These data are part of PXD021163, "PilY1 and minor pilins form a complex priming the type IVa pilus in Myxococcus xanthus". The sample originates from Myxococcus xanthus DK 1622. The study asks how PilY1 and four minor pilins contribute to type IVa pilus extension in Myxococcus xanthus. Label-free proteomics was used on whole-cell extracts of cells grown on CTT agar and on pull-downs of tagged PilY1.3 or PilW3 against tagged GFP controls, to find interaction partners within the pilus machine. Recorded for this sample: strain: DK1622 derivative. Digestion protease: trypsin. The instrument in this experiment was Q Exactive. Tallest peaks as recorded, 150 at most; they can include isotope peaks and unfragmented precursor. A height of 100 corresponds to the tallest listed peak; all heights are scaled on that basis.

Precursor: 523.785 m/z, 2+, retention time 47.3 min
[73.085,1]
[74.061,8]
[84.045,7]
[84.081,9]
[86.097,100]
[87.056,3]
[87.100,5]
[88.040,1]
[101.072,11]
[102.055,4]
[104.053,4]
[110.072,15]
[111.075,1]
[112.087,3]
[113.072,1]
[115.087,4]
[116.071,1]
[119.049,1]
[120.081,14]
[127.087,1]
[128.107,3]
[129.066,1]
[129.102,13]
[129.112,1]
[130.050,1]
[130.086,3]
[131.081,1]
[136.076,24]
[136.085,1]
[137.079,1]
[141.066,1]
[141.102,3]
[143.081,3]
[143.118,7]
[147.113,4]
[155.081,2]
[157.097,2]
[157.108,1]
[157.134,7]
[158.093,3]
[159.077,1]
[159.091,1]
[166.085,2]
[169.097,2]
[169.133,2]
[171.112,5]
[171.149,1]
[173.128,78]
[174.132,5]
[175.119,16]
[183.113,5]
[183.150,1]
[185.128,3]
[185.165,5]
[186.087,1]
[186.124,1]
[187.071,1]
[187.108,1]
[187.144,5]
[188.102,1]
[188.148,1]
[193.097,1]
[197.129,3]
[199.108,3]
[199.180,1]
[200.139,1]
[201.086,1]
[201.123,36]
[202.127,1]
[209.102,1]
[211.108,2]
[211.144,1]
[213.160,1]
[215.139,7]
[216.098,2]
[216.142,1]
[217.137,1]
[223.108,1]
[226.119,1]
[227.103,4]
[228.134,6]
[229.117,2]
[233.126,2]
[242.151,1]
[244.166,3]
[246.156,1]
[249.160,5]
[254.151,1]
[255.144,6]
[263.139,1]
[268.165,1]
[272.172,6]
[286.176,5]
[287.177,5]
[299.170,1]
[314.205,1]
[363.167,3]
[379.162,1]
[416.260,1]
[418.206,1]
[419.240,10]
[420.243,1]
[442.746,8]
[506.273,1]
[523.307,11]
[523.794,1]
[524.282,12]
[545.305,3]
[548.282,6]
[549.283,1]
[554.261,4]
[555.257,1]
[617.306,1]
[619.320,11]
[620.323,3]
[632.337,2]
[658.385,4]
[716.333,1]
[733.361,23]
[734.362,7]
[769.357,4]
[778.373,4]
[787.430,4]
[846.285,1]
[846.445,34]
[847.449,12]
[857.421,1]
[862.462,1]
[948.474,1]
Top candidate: TVLNAEFPR
Chance of being right: 99%
Other candidates: none
Modifications: none; Calculated mass: 1045.5556 Da; Explained intensity: 60%; Bond coverage: 7 of 8; Residues the ladder does not order: T1-V2
What each peak is: y1 +R at 175.119, y2 +P at 272.172, y3 +F at 419.240, y4 +E at 548.282, y5 +A at 619.320, y6 +N at 733.361, y7 +L at 846.445, b2 +TV at 201.123, b3 +L at 314.205, y1-H2O at 157.108, y1-NH3 at 158.093, y2-NH3 at 255.144, y6-NH3 at 716.333, b2-H2O at 183.113, a1 at 74.061, a2 at 173.128, int VL-CO at 185.165, int NA at 186.087, int LN-CO at 200.139, int AE at 201.086, int VL at 213.160, int LN at 228.134, int LNA at 299.170, immonium E-H2O at 84.045, immonium L/I at 86.097, immonium N at 87.056, immonium E at 102.055, immonium R-NH3 at 112.087, immonium F at 120.081, immonium R at 129.112, immonium L/I 13C at 87.100, a2 13C at 174.132, b2 13C at 202.127, y3 13C at 420.243, y4 13C at 549.283, y5 13C at 620.323, y6 13C at 734.362, y7 13C at 847.449